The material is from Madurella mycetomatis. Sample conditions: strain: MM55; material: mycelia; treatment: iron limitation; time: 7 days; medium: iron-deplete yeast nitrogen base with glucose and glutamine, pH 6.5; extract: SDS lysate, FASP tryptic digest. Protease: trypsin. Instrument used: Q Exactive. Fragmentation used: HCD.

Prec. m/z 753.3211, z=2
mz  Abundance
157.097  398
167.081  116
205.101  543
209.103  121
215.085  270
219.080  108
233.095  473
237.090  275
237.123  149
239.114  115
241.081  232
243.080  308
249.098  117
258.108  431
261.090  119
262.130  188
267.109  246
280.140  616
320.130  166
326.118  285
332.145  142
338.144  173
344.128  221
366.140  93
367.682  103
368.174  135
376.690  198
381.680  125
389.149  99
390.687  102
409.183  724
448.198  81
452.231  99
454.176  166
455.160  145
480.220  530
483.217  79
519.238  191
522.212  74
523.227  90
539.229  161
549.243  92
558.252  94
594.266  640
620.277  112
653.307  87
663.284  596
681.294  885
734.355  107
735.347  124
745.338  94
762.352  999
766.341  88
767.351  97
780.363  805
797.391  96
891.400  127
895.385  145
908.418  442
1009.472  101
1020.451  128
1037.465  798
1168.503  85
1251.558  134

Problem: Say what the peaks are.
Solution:
y2	237.090
b3	280.140
b4	409.183
b5	480.220
b6	594.266
b7	681.294
b8	780.363
b8^2	390.687
b9	908.418
b10	1037.465
b10^2	519.238
b11	1168.503
y2-18	219.080
y3-18	320.130
b3-18	262.130
b7-18	663.284
b7-18^2	332.145
b8-18	762.352
b8-18^2	381.680
b9-17	891.400
a10	1009.472
int(MT-28)	205.101
int(AH)	209.103
int(MT-18)	215.085
int(MT)	233.095
int(HE-28)	239.114
int(EM-18)	243.080
int(HE-18)	249.098
int(QE)	258.108
int(EM)	261.090
int(HE)	267.109
int(AHE)	338.144
int(QEM)	389.149

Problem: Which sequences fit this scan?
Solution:
1) AAHEANSVQEMTMS: 99%

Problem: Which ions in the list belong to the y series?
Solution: y2.